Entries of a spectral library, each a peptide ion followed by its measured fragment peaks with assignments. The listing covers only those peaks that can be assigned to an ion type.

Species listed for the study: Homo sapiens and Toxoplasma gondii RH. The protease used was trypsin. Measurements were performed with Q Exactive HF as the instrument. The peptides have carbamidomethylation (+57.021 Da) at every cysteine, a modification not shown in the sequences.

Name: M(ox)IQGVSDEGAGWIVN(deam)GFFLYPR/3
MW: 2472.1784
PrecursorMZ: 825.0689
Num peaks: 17
120.081 2 imm. F
159.092 5 imm. W
272.173 4 y2
435.237 2 y3
545.278 3 b5
548.323 2 y4
695.389 4 y5
842.456 8 y6
858.361 3 b8-18
899.479 32 y7
933.403 5 b9
997.490 12 y8-17
1014.508 84 y8
1061.461 18 b11
1113.575 100 y9
1226.653 16 y10
1247.536 5 b12
Certainty: 0.99

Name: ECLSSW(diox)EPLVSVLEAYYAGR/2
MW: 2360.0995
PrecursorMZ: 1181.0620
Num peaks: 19
272.071 1 b2-18
290.081 2 b2
385.155 2 b3-18
466.243 3 y4
472.188 2 b4-18
522.186 1 SSW(diox)E internal
629.305 4 y5
700.343 8 y6
829.388 8 y7
942.470 14 y8
1041.539 7 y9
1128.570 46 y10
1227.640 16 y11
1340.719 5 y12
1437.775 100 y13
1566.819 18 y14
1784.892 5 y15
1871.914 17 y16
1958.941 16 y17
Certainty: 0.90

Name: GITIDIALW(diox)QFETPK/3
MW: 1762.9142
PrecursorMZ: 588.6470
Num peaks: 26
143.118 22 a2
187.145 18 IT-28 internal
215.139 9 IT internal
244.166 23 y2
254.149 9 b3-18
272.162 6 b3
300.156 9 DIA internal
330.167 31 TID internal
345.214 21 y3
347.135 6 W(diox)Q internal
385.244 8 b4
456.247 8 y4-18
460.221 7 LW(diox)Q internal
474.262 15 y4
482.261 13 b5-18
500.277 8 b5
621.325 54 y5
666.383 10 b7-18
732.361 32 y6-17
749.384 45 y6
950.430 35 y7-17
967.454 100 y7
1063.512 29 y8-17
1080.545 75 y8
1151.569 47 y9
1379.692 49 y11
Certainty: 0.90

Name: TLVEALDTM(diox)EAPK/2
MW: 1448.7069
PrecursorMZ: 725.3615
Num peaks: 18
187.145 20 a2
201.124 3 VE-28 internal
215.139 18 b2
229.119 6 VE internal
244.166 8 y2
300.156 4 VEA internal
314.207 5 b3
315.203 4 y3
444.249 4 y4
509.156 6 DTM(diox)E internal
607.274 8 y5
708.323 33 y6
823.352 50 y7
936.438 51 y8
1007.473 100 y9
1118.512 26 y10-18
1136.515 90 y10
1235.586 64 y11
Certainty: 0.90

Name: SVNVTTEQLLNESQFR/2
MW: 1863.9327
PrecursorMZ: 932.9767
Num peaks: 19
175.119 2 y1
187.108 2 b2
301.151 6 b3
400.219 2 b4
484.239 2 b5-17
501.269 2 b5
537.282 6 y4
585.286 2 b6-17
666.322 4 y5
780.368 19 y6
893.449 30 y7
924.466 5 precursor-17^2
1006.535 22 y8
1116.574 14 y9-18
1134.594 33 y9
1263.626 28 y10
1364.685 51 y11
1448.694 18 y12-17
1465.732 100 y12
Certainty: 0.99